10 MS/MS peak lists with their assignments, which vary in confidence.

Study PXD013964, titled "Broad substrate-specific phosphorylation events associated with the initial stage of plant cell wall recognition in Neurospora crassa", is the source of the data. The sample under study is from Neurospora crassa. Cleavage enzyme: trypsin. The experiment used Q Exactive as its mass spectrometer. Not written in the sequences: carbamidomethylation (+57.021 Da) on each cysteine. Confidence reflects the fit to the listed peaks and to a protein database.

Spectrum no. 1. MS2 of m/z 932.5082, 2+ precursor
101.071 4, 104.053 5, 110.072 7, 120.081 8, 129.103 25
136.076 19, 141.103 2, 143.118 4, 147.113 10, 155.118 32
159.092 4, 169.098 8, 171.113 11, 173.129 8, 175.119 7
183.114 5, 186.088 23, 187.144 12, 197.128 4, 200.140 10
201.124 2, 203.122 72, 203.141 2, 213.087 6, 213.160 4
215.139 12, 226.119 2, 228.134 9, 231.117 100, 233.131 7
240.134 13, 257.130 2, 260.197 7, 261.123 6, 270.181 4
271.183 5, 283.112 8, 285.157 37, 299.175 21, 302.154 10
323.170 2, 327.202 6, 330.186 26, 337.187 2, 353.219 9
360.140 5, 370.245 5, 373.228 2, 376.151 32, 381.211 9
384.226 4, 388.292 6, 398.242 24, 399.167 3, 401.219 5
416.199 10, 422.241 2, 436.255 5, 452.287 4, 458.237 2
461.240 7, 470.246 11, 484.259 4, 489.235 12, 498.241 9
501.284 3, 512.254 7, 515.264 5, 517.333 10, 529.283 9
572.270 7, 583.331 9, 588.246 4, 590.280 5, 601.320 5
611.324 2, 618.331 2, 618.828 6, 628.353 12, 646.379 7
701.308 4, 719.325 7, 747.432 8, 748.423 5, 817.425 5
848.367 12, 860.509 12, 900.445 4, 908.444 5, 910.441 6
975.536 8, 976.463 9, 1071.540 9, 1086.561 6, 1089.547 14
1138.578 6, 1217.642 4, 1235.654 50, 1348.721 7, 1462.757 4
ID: VMVANLPYDLTEEKLK picked at isotope +1 (confidence 99%)
Modifications: none; Elemental formula: C84H139N19O26S; Source protein: Grp1p (NCU07735, Q7S8Q6); Protein's organism: Neurospora crassa; Observed mass: 1863.002 Da (M+1 peak)
Fragment ions:
147.113	y1
260.197	y2
388.292	y3
517.333	y4
646.379	y5
747.432	y6
860.509	y7
975.536	y8
1138.578	y9
1235.654	y10
618.331	y10^2
1348.721	y11
1462.757	y12
231.117	b2
330.186	b3
401.219	b4
515.264	b5
628.353	b6
1217.642	b11
129.103	y1-18
498.241	b5-17
611.324	b6-17
203.122	a2
373.228	a4
285.157	VAN internal
302.154	MVA internal
360.140	TEE internal
376.151	PYD internal
398.242	VANL internal
416.199	MVAN internal
489.235	LPYD internal
590.280	PYDLT internal
719.325	PYDLTE internal
104.053	M immonium
136.076	Y immonium
618.828	y10^2+i

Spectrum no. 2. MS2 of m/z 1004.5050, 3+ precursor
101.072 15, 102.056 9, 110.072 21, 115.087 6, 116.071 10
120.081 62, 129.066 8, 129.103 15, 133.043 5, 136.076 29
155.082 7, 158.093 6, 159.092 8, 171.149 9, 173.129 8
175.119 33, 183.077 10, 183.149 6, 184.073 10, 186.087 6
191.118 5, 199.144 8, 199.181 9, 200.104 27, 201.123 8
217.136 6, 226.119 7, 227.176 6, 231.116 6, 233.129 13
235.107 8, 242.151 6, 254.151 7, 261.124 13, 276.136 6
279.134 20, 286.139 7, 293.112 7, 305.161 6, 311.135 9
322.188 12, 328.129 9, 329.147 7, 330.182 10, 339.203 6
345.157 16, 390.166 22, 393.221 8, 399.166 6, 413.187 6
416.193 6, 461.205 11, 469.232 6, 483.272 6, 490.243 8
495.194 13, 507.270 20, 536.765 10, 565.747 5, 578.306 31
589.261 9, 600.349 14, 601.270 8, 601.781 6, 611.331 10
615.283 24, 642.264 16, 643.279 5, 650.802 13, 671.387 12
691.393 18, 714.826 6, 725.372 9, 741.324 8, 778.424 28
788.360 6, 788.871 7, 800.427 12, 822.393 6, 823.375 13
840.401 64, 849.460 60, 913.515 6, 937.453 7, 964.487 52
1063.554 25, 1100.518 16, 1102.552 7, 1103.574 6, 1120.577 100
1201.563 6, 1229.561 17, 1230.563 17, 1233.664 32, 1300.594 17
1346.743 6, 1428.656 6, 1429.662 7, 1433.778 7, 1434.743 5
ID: VVFHQNDPYEAQFSLIGVDASIANAFR picked at isotope +3 (confidence 99%)
Modifications: none; Elemental formula: C137H202N36O41; Source protein: DNA-directed RNA polymerases I and III subunit RPAC1 (NCU02533, Q7SHT0); Protein's organism: Neurospora crassa; Observed mass: 3010.493 Da (M+3 peak)
Fragment ions:
175.119	y1
322.188	y2
393.221	y3
507.270	y4
578.306	y5
691.393	y6
778.424	y7
849.460	y8
964.487	y9
1063.554	y10
1120.577	y11
1233.664	y12
1346.743	y13
1433.778	y14
199.144	b2
483.272	b4
611.331	b5
725.372	b6
840.401	b7
937.453	b8
469.232	b8^2
1100.518	b9
1229.561	b10
615.283	b10^2
1300.594	b11
650.802	b11^2
1428.656	b12
714.826	b12^2
788.360	b13^2
158.093	y1-17
305.161	y2-17
490.243	y4-17
822.393	b7-18
823.375	b7-17
171.149	a2
1201.563	a10
173.129	SL-28 internal
186.087	AN internal
199.181	LI-28 internal
200.104	AQ internal
201.123	SL internal
227.176	LI internal
233.129	PY-28 internal
235.107	FS internal
261.124	PY internal
276.136	QF internal
286.139	VDA internal
293.112	YE internal
311.135	EAQ-18 internal
329.147	EAQ internal
390.166	PYE internal
461.205	PYEA internal
495.194	HQND internal
589.261	PYEAQ internal
101.072	Q immonium
102.056	E immonium
110.072	H immonium
120.081	F immonium
136.076	Y immonium
1230.563	b10+i
1429.662	b12+i

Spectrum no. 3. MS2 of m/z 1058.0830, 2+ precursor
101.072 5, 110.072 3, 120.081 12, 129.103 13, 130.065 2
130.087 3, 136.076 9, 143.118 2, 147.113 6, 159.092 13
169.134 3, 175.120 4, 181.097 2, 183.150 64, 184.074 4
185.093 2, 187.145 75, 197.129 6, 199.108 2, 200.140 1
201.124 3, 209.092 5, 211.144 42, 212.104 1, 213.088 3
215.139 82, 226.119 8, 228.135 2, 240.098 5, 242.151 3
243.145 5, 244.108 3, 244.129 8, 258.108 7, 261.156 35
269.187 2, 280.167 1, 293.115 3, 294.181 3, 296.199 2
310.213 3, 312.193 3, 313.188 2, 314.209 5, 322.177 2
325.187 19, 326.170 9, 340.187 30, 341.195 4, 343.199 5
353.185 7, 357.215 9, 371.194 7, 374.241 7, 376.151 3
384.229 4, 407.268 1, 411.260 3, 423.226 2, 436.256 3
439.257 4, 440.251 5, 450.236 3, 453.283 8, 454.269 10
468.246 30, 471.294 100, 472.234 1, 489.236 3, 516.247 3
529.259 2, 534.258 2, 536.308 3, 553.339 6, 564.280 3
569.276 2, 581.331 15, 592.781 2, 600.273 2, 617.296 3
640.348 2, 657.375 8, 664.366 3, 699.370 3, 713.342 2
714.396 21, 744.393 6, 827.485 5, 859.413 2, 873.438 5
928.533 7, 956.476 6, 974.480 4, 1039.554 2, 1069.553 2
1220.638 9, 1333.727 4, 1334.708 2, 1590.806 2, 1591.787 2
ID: TLVPIEQLYETIGWPLNK picked at isotope +1 (confidence 98%)
Modifications: none; Elemental formula: C100H156N22O28; Source protein: Eukaryotic translation initiation factor 2 subunit alpha (NCU08277, Q7S8J0); Protein's organism: Neurospora crassa; Observed mass: 2114.151 Da (M+1 peak)
Fragment ions:
147.113	y1
261.156	y2
374.241	y3
471.294	y4
657.375	y5
714.396	y6
827.485	y7
928.533	y8
1220.638	y10
1333.727	y11
1590.806	y13
215.139	b2
314.209	b3
411.260	b4
129.103	y1-18
130.087	y1-17
243.145	y2-18
244.129	y2-17
357.215	y3-17
453.283	y4-18
454.269	y4-17
640.348	y5-17
1039.554	y9-18
197.129	b2-18
296.199	b3-18
187.145	a2
183.150	PI-28 internal
200.140	LN-28 internal
211.144	PI internal
228.135	LN internal
240.098	EQ-18 internal
242.151	QL internal
244.108	GW internal
258.108	EQ internal
293.115	YE internal
310.213	LVP internal
322.177	PIE-18 internal
325.187	PLN internal
340.187	PIE internal
353.185	IEQ-18 internal
371.194	IEQ internal
439.257	VPIE internal
468.246	PIEQ internal
534.258	EQLY internal
581.331	PIEQL internal
744.393	PIEQLY internal
101.072	Q immonium
136.076	Y immonium
159.092	W immonium

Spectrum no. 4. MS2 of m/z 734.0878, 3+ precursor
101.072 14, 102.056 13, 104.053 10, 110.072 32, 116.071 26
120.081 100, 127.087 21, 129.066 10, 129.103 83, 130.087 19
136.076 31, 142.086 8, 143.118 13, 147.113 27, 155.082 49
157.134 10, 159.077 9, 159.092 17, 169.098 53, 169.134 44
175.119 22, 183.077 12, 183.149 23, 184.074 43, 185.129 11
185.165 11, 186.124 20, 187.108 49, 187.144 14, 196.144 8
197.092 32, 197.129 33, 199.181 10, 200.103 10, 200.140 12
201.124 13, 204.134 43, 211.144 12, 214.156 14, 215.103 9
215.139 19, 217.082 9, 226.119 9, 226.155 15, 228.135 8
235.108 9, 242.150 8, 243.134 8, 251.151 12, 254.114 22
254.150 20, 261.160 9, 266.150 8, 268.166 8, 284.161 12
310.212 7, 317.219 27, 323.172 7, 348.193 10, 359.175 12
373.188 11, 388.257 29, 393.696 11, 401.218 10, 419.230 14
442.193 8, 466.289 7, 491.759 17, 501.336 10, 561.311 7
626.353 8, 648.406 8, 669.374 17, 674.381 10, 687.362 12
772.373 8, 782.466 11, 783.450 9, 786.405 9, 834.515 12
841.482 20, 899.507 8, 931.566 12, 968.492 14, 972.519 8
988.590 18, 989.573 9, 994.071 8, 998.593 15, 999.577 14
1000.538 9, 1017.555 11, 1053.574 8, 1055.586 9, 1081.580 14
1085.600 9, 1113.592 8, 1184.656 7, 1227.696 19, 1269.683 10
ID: E[+14.0157]AGFQTRPVLVGPVSFLALGK (confidence 85%); else something else (confidence 15%)
Modifications: methylation on E1; Elemental formula: C103H166N26O27; Source protein: 5-methyltetrahydropteroyltriglutamate--homocysteine S-methyltransferase (met-8, Q1K5P6); Protein's organism: Neurospora crassa; Observed mass: 2199.242 Da
Fragment ions:
147.113	y1
204.134	y2
317.219	y3
388.257	y4
501.336	y5
648.406	y6
834.515	y8
931.566	y9
466.289	y9^2
988.590	y10
215.103	b2
1000.538	b9
1113.592	b10
1269.683	b12
129.103	y1-18
130.087	y1-17
186.124	y2-18
197.092	b2-18
254.114	b3-18
786.405	b7-18
393.696	b7-18^2
491.759	b9-18^2
626.353	b12-18^2
116.071	a1
187.108	a2
242.150	ALG internal
254.150	VGP internal
266.150	PVS-18 internal
284.161	PVS internal
310.212	PVL internal
348.193	SFL internal
419.230	SFLA internal
101.072	Q immonium
120.081	F immonium

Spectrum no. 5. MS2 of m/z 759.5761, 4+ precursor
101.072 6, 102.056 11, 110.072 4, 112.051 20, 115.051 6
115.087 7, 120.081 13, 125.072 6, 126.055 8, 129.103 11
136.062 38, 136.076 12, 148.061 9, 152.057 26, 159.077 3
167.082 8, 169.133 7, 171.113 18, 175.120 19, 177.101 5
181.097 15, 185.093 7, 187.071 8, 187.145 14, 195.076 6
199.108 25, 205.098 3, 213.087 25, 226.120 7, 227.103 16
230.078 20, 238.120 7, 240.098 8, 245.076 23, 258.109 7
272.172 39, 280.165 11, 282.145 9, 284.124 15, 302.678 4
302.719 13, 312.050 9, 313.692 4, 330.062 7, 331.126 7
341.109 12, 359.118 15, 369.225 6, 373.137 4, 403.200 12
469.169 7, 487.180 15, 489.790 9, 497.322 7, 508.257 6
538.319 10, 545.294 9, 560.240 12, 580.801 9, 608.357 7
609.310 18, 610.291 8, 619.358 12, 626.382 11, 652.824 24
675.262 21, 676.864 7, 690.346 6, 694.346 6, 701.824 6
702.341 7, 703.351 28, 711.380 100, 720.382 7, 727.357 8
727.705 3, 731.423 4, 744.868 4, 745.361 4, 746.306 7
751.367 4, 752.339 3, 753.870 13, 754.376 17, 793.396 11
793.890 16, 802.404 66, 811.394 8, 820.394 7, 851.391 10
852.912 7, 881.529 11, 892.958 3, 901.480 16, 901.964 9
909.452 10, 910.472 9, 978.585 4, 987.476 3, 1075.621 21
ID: GGDEQPEGFEDATPTTSGPSSGHS[+79.9663]PTRPR picked at isotope +1 (confidence 40%); else GGDEQPEGFEDATPTTSGPS[+79.9663]SGHSPTRPR picked at isotope +1 (confidence 30%); else GGDEQPEGFEDATPTTSGPSS[+79.9663]GHSPTRPR picked at isotope +1 (confidence 25%)
Source protein: TRAPP complex protein TRS85 (NCU05213, Q7S9C1); Protein's organism: Neurospora crassa; Observed mass: 3034.275 Da (M+1 peak)
Fragment ions (best match):
175.120	y1
272.172	y2
626.382	y5
313.692	y5^2
701.824	y13^2
752.339	y14^2
851.391	y16^2
115.051	b2
230.078	b3
359.118	b4
487.180	b5
608.357	y5-18
580.801	y11-98^2
609.310	y12-98^2
652.824	y13-98^2
703.351	y14-98^2
753.870	y15-98^2
802.404	y16-98^2
341.109	b4-18
469.169	b5-18
331.126	a4
284.124	PEG internal
373.137	DEQ internal
560.240	PEGFE internal
675.262	PEGFED internal
101.072	Q immonium
102.056	E immonium
110.072	H immonium
120.081	F immonium
754.376	y15-98^2+i

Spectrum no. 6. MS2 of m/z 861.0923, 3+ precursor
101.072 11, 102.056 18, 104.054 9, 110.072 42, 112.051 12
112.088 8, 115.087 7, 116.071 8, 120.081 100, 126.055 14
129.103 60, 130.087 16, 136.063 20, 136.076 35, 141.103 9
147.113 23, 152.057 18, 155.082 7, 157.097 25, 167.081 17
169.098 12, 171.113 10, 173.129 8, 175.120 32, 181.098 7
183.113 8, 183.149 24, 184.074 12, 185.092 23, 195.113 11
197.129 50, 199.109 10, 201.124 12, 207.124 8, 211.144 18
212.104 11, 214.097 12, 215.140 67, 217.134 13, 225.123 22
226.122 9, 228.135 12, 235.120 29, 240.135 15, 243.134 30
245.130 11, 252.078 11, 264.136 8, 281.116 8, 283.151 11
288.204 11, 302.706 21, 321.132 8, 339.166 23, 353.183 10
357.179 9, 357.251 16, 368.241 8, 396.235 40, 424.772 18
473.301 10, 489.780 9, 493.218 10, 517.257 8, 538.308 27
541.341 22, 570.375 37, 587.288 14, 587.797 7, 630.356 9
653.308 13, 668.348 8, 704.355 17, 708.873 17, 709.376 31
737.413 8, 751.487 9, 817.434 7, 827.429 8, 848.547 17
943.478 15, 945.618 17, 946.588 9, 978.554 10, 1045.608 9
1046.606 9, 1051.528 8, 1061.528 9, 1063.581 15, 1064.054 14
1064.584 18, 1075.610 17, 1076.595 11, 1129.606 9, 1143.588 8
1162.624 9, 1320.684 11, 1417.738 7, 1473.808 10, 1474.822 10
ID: ELNPFSSPHPTLSPPNQS[+79.9663]PGKLR picked at isotope +1 (confidence 90%)
Modifications: phosphorylation on S18; Elemental formula: C111H175N32O37P; Source protein: Zinc finger PHD-type domain-containing protein (NCU09388, Q7SCV6); Protein's organism: Neurospora crassa; Observed mass: 2580.255 Da (M+1 peak)
Fragment ions:
175.120	y1
288.204	y2
570.375	y5
587.288	y10^2
243.134	b2
357.179	b3
1320.684	b12
704.355	b13^2
978.554	y9-98
489.780	y9-98^2
1075.610	y10-98
538.308	y10-98^2
1162.624	y11-98
1473.808	y14-98
737.413	y14-98^2
1063.581	y20-98^2
225.123	b2-18
339.166	b3-18
102.056	a1
215.140	a2
653.308	PFSSPH internal
101.072	Q immonium
110.072	H immonium
112.088	R-17 immonium
120.081	F immonium
1474.822	y14-98+i

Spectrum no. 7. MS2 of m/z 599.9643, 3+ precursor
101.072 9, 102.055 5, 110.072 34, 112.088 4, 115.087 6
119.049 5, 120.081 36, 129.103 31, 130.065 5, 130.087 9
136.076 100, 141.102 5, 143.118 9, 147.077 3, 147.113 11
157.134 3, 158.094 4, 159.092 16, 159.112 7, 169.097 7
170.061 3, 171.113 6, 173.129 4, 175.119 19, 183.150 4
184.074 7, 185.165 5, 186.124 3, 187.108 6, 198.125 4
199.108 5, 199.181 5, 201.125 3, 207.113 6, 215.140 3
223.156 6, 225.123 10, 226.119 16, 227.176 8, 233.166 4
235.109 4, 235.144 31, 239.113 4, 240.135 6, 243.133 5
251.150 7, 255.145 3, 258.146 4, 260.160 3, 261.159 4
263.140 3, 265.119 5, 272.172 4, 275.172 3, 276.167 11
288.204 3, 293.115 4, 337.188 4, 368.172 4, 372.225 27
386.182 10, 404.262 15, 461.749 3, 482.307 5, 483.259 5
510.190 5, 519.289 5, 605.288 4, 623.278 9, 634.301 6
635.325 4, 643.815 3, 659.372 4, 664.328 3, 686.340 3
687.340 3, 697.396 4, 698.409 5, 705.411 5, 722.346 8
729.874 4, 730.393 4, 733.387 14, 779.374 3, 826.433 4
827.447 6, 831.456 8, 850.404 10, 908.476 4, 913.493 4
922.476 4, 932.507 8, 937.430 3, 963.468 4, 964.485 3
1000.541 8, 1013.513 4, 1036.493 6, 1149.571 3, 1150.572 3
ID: YVFTHIGDSIYEPQK picked at isotope +1 (confidence 85%); else something else (confidence 15%)
Modifications: none; Elemental formula: C84H121N19O25; Source protein: Nucleoporin Pom152 (NCU10747, A7UWA2); Protein's organism: Neurospora crassa; Observed mass: 1796.871 Da (M+1 peak)
Fragment ions:
147.113	y1
275.172	y2
372.225	y3
664.328	y5
1036.493	y9
1149.571	y10
643.815	y11^2
263.140	b2
129.103	y1-18
130.087	y1-17
258.146	y2-17
483.259	y4-18
235.144	a2
368.172	FTH-18 internal
386.182	FTH internal
101.072	Q immonium
102.055	E immonium
110.072	H immonium
120.081	F immonium
136.076	Y immonium
1150.572	y10+i

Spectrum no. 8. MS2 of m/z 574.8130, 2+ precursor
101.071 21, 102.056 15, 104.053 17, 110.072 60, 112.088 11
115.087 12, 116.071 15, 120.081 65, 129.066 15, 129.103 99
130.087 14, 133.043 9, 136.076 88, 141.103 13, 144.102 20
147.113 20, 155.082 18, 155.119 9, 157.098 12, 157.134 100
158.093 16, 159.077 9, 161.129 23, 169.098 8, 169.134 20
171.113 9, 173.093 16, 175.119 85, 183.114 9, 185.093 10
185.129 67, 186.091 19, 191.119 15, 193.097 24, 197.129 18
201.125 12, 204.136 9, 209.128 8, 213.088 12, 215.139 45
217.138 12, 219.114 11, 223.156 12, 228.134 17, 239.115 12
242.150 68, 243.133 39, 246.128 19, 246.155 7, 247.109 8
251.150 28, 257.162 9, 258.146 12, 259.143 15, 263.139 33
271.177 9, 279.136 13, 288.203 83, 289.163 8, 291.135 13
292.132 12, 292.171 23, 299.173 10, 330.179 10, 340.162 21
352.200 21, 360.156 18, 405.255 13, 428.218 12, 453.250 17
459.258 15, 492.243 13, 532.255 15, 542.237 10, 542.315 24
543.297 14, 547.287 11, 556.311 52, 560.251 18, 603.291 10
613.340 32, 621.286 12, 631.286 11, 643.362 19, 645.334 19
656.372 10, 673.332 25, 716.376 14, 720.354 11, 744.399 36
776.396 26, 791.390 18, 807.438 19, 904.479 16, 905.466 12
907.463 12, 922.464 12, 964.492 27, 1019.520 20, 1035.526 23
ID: KPDFIGSDIR picked at isotope +1 (confidence 90%)
Modifications: none; Elemental formula: C51H82N14O16; Source protein: Mitochondrial-processing peptidase subunit beta (pep, P11913); Protein's organism: Neurospora crassa; Observed mass: 1147.611 Da (M+1 peak)
Fragment ions:
175.119	y1
288.203	y2
547.287	y5
807.438	y7
922.464	y8
1019.520	y9
158.093	y1-17
271.177	y2-17
209.128	b2-17
112.088	R-17 immonium
120.081	F immonium

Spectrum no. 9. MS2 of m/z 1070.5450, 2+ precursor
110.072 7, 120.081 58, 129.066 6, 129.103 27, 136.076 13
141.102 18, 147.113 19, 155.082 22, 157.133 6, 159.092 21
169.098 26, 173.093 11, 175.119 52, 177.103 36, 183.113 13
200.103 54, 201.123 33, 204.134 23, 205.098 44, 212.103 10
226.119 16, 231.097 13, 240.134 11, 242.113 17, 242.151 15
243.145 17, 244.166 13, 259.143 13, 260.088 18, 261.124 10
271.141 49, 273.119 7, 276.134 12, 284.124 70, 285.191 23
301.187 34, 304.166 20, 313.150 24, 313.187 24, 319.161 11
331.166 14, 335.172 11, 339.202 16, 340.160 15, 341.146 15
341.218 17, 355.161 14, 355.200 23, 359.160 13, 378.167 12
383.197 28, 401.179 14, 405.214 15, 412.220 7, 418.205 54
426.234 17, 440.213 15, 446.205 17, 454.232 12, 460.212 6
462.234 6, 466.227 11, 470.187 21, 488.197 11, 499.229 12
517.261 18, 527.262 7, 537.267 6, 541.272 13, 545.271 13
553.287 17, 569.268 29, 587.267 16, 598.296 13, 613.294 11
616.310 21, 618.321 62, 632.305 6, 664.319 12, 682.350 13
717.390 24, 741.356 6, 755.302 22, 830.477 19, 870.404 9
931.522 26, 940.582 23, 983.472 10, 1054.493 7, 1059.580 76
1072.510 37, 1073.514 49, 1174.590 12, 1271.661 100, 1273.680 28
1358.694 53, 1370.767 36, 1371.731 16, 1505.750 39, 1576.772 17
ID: GFVTGTAFSPDGATLVTVGADR picked at isotope +1 (confidence 99%)
Modifications: none; Elemental formula: C94H147N25O32; Source protein: WD repeat containing protein 2 (NCU03944, Q7RZB7); Protein's organism: Neurospora crassa; Observed mass: 2139.075 Da (M+1 peak)
Fragment ions:
175.119	y1
418.205	y4
618.321	y6
717.390	y7
830.477	y8
931.522	y9
1059.580	y11
1271.661	y13
1358.694	y14
1505.750	y15
205.098	b2
304.166	b3
405.214	b4
462.234	b5
273.119	y2-17
401.179	y4-17
545.271	b6-18
616.310	b7-18
177.103	a2
341.146	PDGA internal
120.081	F immonium

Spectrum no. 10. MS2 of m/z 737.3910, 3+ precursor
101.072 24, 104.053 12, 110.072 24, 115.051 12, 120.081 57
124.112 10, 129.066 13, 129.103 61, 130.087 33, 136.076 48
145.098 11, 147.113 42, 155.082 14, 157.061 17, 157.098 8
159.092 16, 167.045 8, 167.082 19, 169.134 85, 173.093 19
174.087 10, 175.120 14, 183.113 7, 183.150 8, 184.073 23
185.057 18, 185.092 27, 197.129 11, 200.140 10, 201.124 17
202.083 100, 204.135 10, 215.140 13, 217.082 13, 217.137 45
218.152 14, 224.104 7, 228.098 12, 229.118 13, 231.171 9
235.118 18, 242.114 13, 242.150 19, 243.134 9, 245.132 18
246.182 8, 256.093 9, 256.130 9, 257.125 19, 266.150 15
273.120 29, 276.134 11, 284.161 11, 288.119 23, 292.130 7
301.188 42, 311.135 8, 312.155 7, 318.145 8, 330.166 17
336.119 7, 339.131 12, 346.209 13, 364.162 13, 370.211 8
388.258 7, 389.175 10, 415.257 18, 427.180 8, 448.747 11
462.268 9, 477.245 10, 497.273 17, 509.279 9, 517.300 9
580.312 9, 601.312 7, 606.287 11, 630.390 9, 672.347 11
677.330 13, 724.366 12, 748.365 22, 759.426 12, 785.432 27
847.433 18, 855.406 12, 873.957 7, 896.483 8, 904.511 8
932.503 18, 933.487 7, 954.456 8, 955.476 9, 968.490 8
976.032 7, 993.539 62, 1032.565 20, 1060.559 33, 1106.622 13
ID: SNATTADLSEILPHEIEAAVK picked at isotope +1 (confidence 99%)
Modifications: none; Elemental formula: C95H157N25O35; Source protein: Nucleolar protein 58 (nop-58, Q8X066); Protein's organism: Neurospora crassa; Observed mass: 2209.151 Da (M+1 peak)
Fragment ions:
147.113	y1
246.182	y2
388.258	y4
517.300	y5
630.390	y6
759.426	y7
896.483	y8
448.747	y8^2
993.539	y9
497.273	y9^2
1106.622	y10
202.083	b2
273.120	b3
129.103	y1-18
130.087	y1-17
184.073	b2-18
185.057	b2-17
256.093	b3-17
174.087	a2
242.150	AAV internal
288.119	TAD internal
312.155	LSE-18 internal
330.166	LSE internal
364.162	PHE internal
477.245	LPHE internal
606.287	PHEIE internal
677.330	PHEIEA internal
110.072	H immonium